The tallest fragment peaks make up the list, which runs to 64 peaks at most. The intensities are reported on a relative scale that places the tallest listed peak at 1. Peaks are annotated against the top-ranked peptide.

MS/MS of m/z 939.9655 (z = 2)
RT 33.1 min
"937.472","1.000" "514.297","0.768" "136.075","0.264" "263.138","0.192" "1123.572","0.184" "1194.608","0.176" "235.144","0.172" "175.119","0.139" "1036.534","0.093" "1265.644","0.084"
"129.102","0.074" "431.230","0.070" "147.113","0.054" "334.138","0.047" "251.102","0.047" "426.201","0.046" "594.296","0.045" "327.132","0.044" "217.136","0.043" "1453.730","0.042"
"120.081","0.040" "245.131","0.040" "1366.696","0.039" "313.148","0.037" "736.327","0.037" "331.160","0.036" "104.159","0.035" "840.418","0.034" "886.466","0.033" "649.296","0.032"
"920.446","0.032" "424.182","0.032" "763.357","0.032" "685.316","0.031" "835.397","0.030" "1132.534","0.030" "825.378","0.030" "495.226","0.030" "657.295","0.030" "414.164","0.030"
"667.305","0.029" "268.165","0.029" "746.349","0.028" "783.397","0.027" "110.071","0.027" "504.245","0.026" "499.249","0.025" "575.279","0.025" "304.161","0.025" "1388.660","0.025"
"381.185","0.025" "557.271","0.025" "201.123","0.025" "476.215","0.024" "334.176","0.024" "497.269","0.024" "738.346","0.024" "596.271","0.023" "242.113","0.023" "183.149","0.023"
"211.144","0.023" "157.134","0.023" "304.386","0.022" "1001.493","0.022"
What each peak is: {"y1": 175.119, "y2": 304.161, "y4": 514.297, "y7": 783.397, "y8": 840.418, "y9": 937.472, "y10": 1036.534, "y12": 1194.608, "y13": 1265.644, "y14": 1366.696, "y15": 1453.730, "b2": 263.138, "b3": 426.201, "b6": 685.316, "y4-17": 497.269, "y9-17": 920.446, "b2-18": 245.131, "b4-18": 495.226, "b5-18": 596.271, "b6-18": 667.305, "b8-18": 825.378, "a2": 235.144, "internal PL-28": 183.149, "internal PL": 211.144, "internal YS": 251.102, "internal AVP": 268.165, "internal YY": 327.132, "internal TASA": 331.160, "internal YYS": 414.164, "internal PGGPD": 424.182, "immonium Y": 136.075}
Top candidate: VYYSTASAVPGGPDPLER
Conf.: 0.65
Competing matches: VYYSTSAAVPGGPDPLER (confidence 0.10); anything else (confidence 0.25)
The peaks leave doubt about the order of one residue pair.
Neutral mass: 1877.916 Da

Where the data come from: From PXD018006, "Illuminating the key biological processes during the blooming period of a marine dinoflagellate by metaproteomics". The sample was prepared from Prorocentrum donghaiense. Sample conditions: material: cells (field phytoplankton); setting: coastal sea, dinoflagellate bloom area; extract: tryptic peptides, high-pH reversed-phase fraction. Proteins were subjected to digestion with trypsin. The peptide ions were fragmented by HCD; the mass spectrometer was Q Exactive HF.